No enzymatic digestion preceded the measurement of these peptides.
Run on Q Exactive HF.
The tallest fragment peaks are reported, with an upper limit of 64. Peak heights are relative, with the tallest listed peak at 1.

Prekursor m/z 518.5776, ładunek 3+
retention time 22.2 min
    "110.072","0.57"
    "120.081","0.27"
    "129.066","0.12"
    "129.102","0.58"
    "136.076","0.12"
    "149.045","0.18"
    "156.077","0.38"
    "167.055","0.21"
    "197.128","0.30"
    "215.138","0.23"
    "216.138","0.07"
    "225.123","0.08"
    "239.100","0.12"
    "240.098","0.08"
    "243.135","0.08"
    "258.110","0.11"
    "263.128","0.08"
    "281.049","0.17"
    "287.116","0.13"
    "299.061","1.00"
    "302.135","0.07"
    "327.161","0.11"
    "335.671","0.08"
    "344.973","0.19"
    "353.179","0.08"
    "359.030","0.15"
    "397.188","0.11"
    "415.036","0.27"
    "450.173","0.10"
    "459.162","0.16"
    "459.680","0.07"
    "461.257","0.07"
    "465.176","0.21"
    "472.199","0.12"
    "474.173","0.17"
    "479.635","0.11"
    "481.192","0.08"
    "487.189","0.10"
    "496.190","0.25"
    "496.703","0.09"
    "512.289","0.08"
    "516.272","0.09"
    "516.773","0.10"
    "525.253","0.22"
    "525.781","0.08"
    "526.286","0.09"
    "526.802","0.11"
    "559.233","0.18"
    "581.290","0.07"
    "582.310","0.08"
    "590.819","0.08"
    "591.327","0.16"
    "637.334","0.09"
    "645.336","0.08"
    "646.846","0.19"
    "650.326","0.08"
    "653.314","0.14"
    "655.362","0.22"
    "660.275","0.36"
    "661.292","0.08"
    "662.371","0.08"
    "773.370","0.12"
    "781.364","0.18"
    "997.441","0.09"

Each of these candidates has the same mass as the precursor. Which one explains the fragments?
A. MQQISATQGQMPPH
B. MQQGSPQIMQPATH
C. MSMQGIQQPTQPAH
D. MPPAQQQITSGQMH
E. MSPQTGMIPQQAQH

D
b and y ions matched to peaks: 1 for A, 2 for B, 2 for C, 10 for D and 1 for E.

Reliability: firm, 99%
Peak labels: y(1)+ +H 156.077; y(2)+ +M 287.116; y(4)+ +GQ 472.199; y(5)+ +S 559.233; y(6)+ +T 660.275; y(7)+ +I 773.370; b(4)+ 397.188; b(5)+ +Q 525.253; b(6)+ +Q 653.314; b(7)+ +Q 781.364; internal PPAQQQ 650.326; Imm-H 110.072